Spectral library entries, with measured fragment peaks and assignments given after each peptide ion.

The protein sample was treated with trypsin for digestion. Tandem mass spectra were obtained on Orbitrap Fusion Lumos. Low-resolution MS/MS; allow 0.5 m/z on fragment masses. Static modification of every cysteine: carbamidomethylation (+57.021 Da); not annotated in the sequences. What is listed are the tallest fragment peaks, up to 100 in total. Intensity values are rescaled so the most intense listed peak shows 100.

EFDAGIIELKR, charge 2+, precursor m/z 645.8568
add_peak(102.1, 4) "a1"
add_peak(104.1, 5)
add_peak(110.1, 43)
add_peak(111.1, 4)
add_peak(115.2, 4)
add_peak(120.1, 22) "imm(F)"
add_peak(129.1, 39)
add_peak(130.0, 28)
add_peak(131.1, 7)
add_peak(136.0, 25)
add_peak(147.2, 30)
add_peak(148.2, 5)
add_peak(155.1, 6)
add_peak(157.1, 7) "y1-H2O"
add_peak(159.0, 13)
add_peak(165.2, 4)
add_peak(171.2, 4)
add_peak(173.0, 4)
add_peak(175.1, 35) "y1"
add_peak(181.0, 6)
add_peak(183.1, 4)
add_peak(185.2, 5)
add_peak(186.0, 4)
add_peak(187.1, 17)
add_peak(197.2, 6)
add_peak(198.1, 4)
add_peak(199.1, 10)
add_peak(205.1, 8)
add_peak(208.0, 4)
add_peak(209.1, 5)
add_peak(211.1, 7)
add_peak(212.2, 4)
add_peak(214.1, 5)
add_peak(224.1, 5)
add_peak(225.2, 11)
add_peak(226.2, 25)
add_peak(227.1, 8)
add_peak(228.0, 7)
add_peak(231.1, 40)
add_peak(234.1, 4)
add_peak(235.1, 6)
add_peak(242.2, 8)
add_peak(243.2, 4)
add_peak(244.1, 8)
add_peak(246.2, 4)
add_peak(247.1, 4)
add_peak(249.1, 67) "a2"
add_peak(259.1, 34) "b2-H2O"
add_peak(273.1, 25)
add_peak(278.1, 14)
add_peak(286.2, 16) "y2-NH3"
add_peak(301.2, 24)
add_peak(310.3, 17)
add_peak(346.3, 9)
add_peak(355.1, 10)
add_peak(374.2, 38) "b3-H2O"
add_peak(391.2, 11)
add_peak(392.2, 14) "b3"
add_peak(416.3, 21) "y3"
add_peak(445.2, 16) "b4-H2O"
add_peak(450.4, 26) "y8++"
add_peak(468.3, 14)
add_peak(487.3, 16)
add_peak(488.3, 20)
add_peak(489.3, 22)
add_peak(490.2, 19)
add_peak(502.0, 17)
add_peak(545.3, 40) "y4"
add_peak(568.8, 9)
add_peak(570.0, 10)
add_peak(581.2, 9)
add_peak(586.3, 15)
add_peak(587.2, 14)
add_peak(633.2, 9) "b6"
add_peak(636.9, 31) "precursor-H2O++"
add_peak(658.4, 100) "y5"
add_peak(674.4, 10)
add_peak(699.3, 20)
add_peak(700.3, 14)
add_peak(710.0, 6)
add_peak(711.5, 9)
add_peak(714.4, 10)
add_peak(771.5, 22) "y6"
add_peak(785.3, 6)
add_peak(801.6, 10)
add_peak(802.5, 11)
add_peak(803.6, 8)
add_peak(813.1, 7)
add_peak(818.1, 6)
add_peak(828.5, 98) "y7"
add_peak(840.3, 7)
add_peak(871.5, 4)
add_peak(881.5, 5) "y8-H2O"
add_peak(899.6, 45) "y8"
add_peak(902.1, 4)
add_peak(931.2, 4)
add_peak(935.6, 3)
add_peak(939.3, 4)
add_peak(940.6, 5)
add_peak(1014.5, 12) "y9"
Match probability: 0.99